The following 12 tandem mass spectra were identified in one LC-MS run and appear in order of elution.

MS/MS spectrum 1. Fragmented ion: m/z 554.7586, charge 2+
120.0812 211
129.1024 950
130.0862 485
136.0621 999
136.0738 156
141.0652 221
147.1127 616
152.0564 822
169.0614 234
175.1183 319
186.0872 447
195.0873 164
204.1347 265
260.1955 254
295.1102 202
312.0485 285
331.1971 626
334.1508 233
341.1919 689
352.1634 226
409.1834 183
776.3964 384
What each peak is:
y1-H2O	129.1024
y3	331.1971
y1	147.1127
y1-NH3	130.0862
b2	186.0872
y7	776.3964
b2-NH3	169.0614
immonium F	120.0812
Sequence: ANM[Oxidation]PFSNPSK, 90%
Bonds covered: 4 of 9
Neutral mass: 1107.503 Da
Order not fixed by the main ion series: A1-N2, P4-N7, P8-S9

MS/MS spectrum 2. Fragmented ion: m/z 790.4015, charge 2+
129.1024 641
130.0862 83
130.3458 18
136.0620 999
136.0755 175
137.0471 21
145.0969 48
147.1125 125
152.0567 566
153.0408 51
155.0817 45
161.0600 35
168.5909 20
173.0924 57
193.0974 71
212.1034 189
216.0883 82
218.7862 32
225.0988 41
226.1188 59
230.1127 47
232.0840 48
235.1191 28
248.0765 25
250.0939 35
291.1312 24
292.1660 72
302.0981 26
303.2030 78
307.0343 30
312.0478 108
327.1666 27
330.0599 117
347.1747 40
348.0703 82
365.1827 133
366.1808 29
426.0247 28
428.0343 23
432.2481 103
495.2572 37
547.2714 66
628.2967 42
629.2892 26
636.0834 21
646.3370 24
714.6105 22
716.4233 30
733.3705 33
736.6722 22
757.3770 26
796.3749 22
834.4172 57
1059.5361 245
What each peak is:
y1-H2O	129.1024
y10	1059.5361
b3-H2O	212.1034
immonium Y	136.0755
b7-NH3²⁺	365.1827
y1	147.1125
y4	432.2481
y1-NH3	130.0862
y3	303.2030
y5	547.2714
y8	834.4172
b2	173.0924
a2	145.0969
b3	230.1127
b2-H2O	155.0817
int(PQTSVD)	628.2967
y7	733.3705
int(PQT)	327.1666
int(DEG)	302.0981
y6	646.3370
Sequence: ATGYKPQTSVDEGVK, 99%
Bonds covered: 10 of 14
Neutral mass: 1578.788 Da
Order not fixed by the main ion series: A1-T2, Y4-K5, P6-Q7, G13-V14

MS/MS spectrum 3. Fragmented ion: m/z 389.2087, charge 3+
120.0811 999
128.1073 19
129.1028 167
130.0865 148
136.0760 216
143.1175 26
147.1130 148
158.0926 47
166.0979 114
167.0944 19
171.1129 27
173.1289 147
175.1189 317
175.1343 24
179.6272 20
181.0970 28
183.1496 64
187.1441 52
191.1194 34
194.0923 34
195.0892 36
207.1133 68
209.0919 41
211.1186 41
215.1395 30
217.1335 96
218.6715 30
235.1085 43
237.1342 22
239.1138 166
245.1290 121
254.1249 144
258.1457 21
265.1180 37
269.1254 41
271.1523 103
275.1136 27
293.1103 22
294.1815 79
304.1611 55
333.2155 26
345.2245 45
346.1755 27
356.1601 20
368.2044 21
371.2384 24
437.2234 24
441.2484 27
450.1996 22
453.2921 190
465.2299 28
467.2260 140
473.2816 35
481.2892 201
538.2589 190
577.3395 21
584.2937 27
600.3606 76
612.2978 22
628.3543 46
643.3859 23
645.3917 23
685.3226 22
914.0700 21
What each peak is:
immonium F	120.0811
y1	175.1189
immonium Y	136.0760
b4	481.2892
a4	453.2921
y4	538.2589
b2-NH3	254.1249
y3	467.2260
b2	271.1523
a5	600.3606
int(AY-CO)	207.1133
y2	304.1611
y1-NH3	158.0926
b5	628.3543
int(AY)	235.1085
y5	685.3226
y3-NH3	450.1996
b3	368.2044
Sequence: NRPLFAYER, 99%
Bonds covered: 7 of 8
Neutral mass: 1164.604 Da
Order not fixed by the main ion series: N1-R2

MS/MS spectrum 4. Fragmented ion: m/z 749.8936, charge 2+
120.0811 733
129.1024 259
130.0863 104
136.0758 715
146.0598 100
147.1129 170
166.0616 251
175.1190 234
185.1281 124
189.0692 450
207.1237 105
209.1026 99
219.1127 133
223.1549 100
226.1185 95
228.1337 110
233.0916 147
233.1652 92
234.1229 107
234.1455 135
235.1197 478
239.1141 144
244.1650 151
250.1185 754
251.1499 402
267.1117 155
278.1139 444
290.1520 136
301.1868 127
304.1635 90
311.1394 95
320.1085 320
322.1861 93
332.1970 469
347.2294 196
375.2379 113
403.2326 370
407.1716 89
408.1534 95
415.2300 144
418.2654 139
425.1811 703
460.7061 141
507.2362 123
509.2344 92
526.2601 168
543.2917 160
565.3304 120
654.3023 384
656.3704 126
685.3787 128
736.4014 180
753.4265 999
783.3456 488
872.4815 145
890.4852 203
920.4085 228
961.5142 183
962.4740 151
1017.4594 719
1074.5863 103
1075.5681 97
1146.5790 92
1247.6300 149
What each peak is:
y7	753.4265
a2	250.1185
immonium F	120.0811
immonium Y	136.0758
b3	425.1811
int(HP)	235.1197
int(FLA)	332.1970
b2	278.1139
y1-H2O	129.1024
y8	890.4852
y9	961.5142
y7-NH3	736.4014
y1	147.1129
y5-NH3	526.2601
y5	543.2917
y2	244.1650
y4	415.2300
y3	301.1868
y6	656.3704
int(LA)	185.1281
int(HP-CO)	207.1237
y1-NH3	130.0863
int(AH)	209.1026
b3-NH3	408.1534
int(YF)	311.1394
int(LAH)	322.1861
b3-H2O	407.1716
Sequence: NYFLAHPLQNGPK, 99%
Bonds covered: 11 of 12
Neutral mass: 1497.773 Da
Order not fixed by the main ion series: N1-Y2
Further peaks fit a co-eluting peptide: MGMYPHEFSGGMR [z=2] - y1 175.1190, b2 189.0692, b3 320.1085, y5 507.2362, y6 654.3023, y7 783.3456, y8 920.4085, y9 1017.4594

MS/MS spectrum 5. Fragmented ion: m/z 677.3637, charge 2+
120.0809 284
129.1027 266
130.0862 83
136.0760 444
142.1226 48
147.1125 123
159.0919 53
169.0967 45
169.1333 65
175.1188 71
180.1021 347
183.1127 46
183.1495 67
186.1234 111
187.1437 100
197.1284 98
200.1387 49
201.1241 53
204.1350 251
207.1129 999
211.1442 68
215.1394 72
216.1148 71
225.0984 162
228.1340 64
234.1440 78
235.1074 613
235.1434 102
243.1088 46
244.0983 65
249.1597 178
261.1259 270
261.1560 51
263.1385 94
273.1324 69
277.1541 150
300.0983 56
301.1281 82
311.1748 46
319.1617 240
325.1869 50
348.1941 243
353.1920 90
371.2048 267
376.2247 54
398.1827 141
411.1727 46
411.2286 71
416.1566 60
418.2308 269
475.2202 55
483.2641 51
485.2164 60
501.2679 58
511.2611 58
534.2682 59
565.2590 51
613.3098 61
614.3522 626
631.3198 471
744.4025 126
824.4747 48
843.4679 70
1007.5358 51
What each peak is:
a2	207.1129
b2	235.1074
y5	631.3198
immonium Y	136.0760
immonium F	120.0809
y3	371.2048
y1-H2O	129.1027
b3	348.1941
int(LY-CO)	249.1597
int(HS)	225.0984
int(LY)	277.1541
int(PYH)	398.1827
y6	744.4025
y1	147.1125
int(YV-CO)	235.1434
int(YV)	263.1385
y3-H2O	353.1920
y1-NH3	130.0862
int(YH)	301.1281
y2	234.1440
y7	843.4679
int(YH-CO)	273.1324
int(LP)	211.1442
int(LP-CO)	183.1495
y5-H2O	613.3098
int(PYHS)	485.2164
y4	534.2682
b4	511.2611
int(LYV)	376.2247
Sequence: SFLYVLPYHSK, 99%
Bonds covered: 9 of 10
Neutral mass: 1352.713 Da
Order not fixed by the main ion series: S1-F2

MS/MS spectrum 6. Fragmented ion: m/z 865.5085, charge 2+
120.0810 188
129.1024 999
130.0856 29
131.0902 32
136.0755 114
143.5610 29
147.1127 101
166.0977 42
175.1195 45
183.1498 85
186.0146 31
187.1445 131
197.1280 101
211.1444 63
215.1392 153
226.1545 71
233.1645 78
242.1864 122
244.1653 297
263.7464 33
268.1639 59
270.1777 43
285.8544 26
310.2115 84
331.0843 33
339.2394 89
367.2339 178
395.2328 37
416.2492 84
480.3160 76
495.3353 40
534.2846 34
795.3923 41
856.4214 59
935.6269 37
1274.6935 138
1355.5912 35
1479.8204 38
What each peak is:
y1-H2O	129.1024
y2	244.1653
int(PLGV)	367.2339
b2	215.1392
y12	1274.6935
a2	187.1445
immonium Y	136.0755
y1	147.1127
b2-H2O	197.1280
int(IKP)	339.2394
y4	416.2492
b3-H2O	310.2115
int(PLGVI)	480.3160
y2-H2O	226.1545
int(PLG)	268.1639
y7	795.3923
b9	935.6269
y1-NH3	130.0856
Sequence: LTIKPLGVIYTDTAPK, 90%
Bonds covered: 6 of 15
Neutral mass: 1729.002 Da
Order not fixed by the main ion series: L1-T2, I3-K4, P5-I9, Y10-D12, T13-A14

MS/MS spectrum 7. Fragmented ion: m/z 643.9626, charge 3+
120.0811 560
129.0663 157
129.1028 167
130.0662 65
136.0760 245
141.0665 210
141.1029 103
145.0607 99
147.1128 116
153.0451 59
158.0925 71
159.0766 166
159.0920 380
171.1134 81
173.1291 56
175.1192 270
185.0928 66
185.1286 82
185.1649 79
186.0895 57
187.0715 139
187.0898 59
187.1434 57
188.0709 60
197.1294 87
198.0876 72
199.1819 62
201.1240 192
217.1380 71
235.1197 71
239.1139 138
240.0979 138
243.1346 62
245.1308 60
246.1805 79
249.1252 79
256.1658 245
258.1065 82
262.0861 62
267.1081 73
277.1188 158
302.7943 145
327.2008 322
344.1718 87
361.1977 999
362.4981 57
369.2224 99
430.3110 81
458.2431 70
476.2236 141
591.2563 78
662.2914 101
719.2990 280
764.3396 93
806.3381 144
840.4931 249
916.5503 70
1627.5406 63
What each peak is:
y2	361.1977
immonium W	159.0920
y6	719.2990
y1	175.1192
a2	201.1240
y7	806.3381
y3	476.2236
y5	662.2914
b6-H2O	764.3396
y2-NH3	344.1718
y4	591.2563
y1-NH3	158.0925
Sequence: IDWEHTIAGTSGADDWR, 90%
Bonds covered: 7 of 16
Neutral mass: 1928.866 Da
Order not fixed by the main ion series: I1-T10

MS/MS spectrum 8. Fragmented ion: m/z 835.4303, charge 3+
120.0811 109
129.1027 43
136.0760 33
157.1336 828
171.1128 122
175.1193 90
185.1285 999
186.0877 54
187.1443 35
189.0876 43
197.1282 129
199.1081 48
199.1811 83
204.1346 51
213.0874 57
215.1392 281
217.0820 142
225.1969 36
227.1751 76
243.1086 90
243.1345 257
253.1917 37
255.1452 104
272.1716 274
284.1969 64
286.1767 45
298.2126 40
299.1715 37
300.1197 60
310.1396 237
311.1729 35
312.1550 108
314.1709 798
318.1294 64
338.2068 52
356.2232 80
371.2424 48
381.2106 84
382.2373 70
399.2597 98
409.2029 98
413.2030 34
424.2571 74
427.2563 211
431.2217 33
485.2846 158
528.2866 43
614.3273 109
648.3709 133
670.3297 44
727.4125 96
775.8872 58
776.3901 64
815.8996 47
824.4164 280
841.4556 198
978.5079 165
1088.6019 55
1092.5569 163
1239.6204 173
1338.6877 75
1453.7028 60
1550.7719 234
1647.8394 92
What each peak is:
b2	185.1285
a2	157.1336
b3	314.1709
int(LT)	215.1392
y14²⁺	824.4164
y2	272.1716
int(LE)	243.1345
int(PPD)	310.1396
y13	1550.7719
b4	427.2563
y7	841.4556
y10	1239.6204
y8	978.5079
y9	1092.5569
y4	485.2846
int(TD)	217.0820
int(VP)	197.1282
int(TP-CO)	171.1128
y5	614.3273
immonium F	120.0811
int(PDV)	312.1550
y2-NH3	255.1452
a4	399.2597
y6	727.4125
y14	1647.8394
y1	175.1193
int(IL-CO)	199.1811
int(IL)	227.1751
y11	1338.6877
y13²⁺ iso1	776.3901
int(TDT)	318.1294
y12	1453.7028
int(TDT-H2O)	300.1197
y13²⁺	775.8872
int(PD)	213.0874
int(TP)	199.1081
y3	371.2424
y14-NH3²⁺	815.8996
a3	286.1767
int(TD-CO)	189.0876
int(LT-CO)	187.1443
int(NVP)	311.1729
Sequence: ALEILTDTPPDVFNHNLENVPR, 99%
Bonds covered: 17 of 21
Neutral mass: 2503.269 Da
Order not fixed by the main ion series: A1-L2, L5-T8

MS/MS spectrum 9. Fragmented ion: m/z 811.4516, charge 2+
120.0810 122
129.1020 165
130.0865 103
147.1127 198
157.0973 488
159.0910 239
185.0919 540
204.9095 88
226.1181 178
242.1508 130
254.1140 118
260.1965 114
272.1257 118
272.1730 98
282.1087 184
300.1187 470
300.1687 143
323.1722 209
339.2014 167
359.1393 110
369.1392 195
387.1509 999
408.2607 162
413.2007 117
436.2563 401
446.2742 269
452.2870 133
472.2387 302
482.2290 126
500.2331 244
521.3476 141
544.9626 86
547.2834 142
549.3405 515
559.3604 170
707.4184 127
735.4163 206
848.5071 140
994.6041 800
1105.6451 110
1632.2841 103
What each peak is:
b4	387.1509
y8	994.6041
b2	185.0919
int(PPQLL)	549.3405
a2	157.0973
int(PSD)	300.1187
int(IQPP)	436.2563
a5	472.2387
y3	446.2742
b5	500.2331
immonium W	159.0910
int(QPP)	323.1722
int(PPQLLW)	735.4163
y1	147.1127
b4-H2O	369.1392
int(PSD-H2O)	282.1087
int(QP)	226.1181
y4	559.3604
int(IQP)	339.2014
y1-H2O	129.1020
int(LW)	300.1687
int(PQLL)	452.2870
int(IQ)	242.1508
b5-H2O	482.2290
b3-H2O	254.1140
b3	272.1257
int(PSDI)	413.2007
y2	260.1965
y9-NH3	1105.6451
y1-NH3	130.0865
int(LW-CO)	272.1730
Sequence: SPSDIQPPQLLWLK, 99%
Bonds covered: 9 of 13
Neutral mass: 1620.889 Da
Order not fixed by the main ion series: S1-P2, P7-L10

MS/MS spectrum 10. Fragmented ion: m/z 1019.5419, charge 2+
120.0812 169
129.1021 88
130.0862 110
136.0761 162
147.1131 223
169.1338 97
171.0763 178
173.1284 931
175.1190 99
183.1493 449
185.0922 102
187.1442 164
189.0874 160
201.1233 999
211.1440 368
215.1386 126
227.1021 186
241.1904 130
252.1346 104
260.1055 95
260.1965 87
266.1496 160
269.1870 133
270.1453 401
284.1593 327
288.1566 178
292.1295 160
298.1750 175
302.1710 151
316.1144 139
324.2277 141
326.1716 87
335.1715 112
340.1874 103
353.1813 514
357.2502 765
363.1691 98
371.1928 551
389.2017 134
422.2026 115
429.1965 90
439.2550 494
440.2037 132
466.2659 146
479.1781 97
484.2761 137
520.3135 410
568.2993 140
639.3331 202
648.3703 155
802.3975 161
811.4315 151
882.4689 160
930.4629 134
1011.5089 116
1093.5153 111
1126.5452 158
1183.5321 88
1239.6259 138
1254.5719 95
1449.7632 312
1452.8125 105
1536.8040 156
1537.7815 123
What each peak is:
b2	201.1233
a2	173.1284
y3	357.2502
b4-H2O	371.1928
int(PLLD)	439.2550
int(PL-CO)	183.1493
y4	520.3135
b3-H2O	270.1453
int(PL)	211.1440
int(LST-H2O)	284.1593
y12	1449.7632
y1	147.1131
int(PLLDEA)	639.3331
int(ST-H2O)	171.0763
b3	288.1566
int(LSP)	298.1750
int(TL-CO)	187.1442
immonium Y	136.0761
int(YQ)	292.1295
y7	882.4689
int(ST)	189.0874
y9	1126.5452
y13	1536.8040
y5	648.3703
int(LST)	302.1710
y6	811.4315
int(PLL)	324.2277
int(PLLDE)	568.2993
int(DEA)	316.1144
y10	1239.6259
b5-H2O	484.2761
b4	389.2017
int(TL)	215.1386
y8	1011.5089
y1-NH3	130.0862
int(SP)	185.0922
int(AYQ)	363.1691
int(DEAY)	479.1781
int(LDEA)	429.1965
y1-H2O	129.1021
y2	260.1965
Sequence: SLSTLSPLLDEAYQYPIK, 99%
Bonds covered: 15 of 17
Neutral mass: 2037.069 Da
Order not fixed by the main ion series: S1-L2, P7-L8

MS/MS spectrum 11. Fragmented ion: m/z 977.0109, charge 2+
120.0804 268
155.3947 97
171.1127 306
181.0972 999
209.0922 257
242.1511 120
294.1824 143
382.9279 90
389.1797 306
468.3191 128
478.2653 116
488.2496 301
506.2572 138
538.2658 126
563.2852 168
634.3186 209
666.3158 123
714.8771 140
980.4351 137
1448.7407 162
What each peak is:
a2	181.0972
b4-H2O	389.1797
b5-H2O	488.2496
immonium F	120.0804
b2	209.0922
b7	634.3186
b6	563.2852
y2	294.1824
b5	506.2572
y8	980.4351
y9-H2O²⁺	538.2658
y6	666.3158
int(GAL)	242.1511
a5	478.2653
Sequence: [Gln->pyro-Glu]-QPPTVGALLIWQEGGEFK, 90%
Bonds covered: 7 of 17
Neutral mass: 1952.007 Da
Order not fixed by the main ion series: Q1-P2, P3-V5, W11-Q12, E13-E16, F17-K18

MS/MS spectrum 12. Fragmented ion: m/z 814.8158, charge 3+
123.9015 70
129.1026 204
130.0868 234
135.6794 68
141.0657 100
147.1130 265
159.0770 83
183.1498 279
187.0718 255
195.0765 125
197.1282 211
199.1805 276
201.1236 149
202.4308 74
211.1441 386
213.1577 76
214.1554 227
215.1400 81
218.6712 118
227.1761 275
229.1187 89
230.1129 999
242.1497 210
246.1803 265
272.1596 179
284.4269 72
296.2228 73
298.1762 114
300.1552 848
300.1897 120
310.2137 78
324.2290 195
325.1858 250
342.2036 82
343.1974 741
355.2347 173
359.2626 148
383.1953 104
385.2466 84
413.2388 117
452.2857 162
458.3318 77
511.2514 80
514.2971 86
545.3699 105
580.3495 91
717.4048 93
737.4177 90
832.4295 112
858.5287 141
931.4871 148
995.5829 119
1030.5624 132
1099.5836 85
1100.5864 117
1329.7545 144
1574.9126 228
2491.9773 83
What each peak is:
b3	300.1552
int(LTQ)	343.1974
y2	246.1803
y1	147.1130
b2	187.0718
int(LTQ-H2O)	325.1858
y1-NH3	130.0868
y14	1574.9126
y1-H2O	129.1026
int(LIP)	324.2290
a3	272.1596
int(QLI)	355.2347
int(QLIP)	452.2857
y3	359.2626
y8	858.5287
int(SVL)	300.1897
y9	995.5829
b4	413.2388
y5	545.3699
int(PLLQQH)	717.4048
b7-H2O	737.4177
b5	514.2971
a4	385.2466
a2	159.0770
int(DLL)	342.2036
y4	458.3318
Sequence: ADLLTQLIPLLQQHDVVSVLVK, 99%
Bonds covered: 12 of 21
Neutral mass: 2441.426 Da
Order not fixed by the main ion series: A1-D2, Q6-I8, P9-Q13, D15-V17

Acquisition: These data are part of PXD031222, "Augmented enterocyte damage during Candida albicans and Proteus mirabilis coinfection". Organisms in this study: Candida albicans and Proteus mirabilis HI4320. Sample conditions: strain: HI4320; medium: KBM cell culture medium; treatment: none (unconditioned medium); time: 5 h. The sample was digested using trypsin. The mass spectrometer used for acquisition was Q Exactive HF.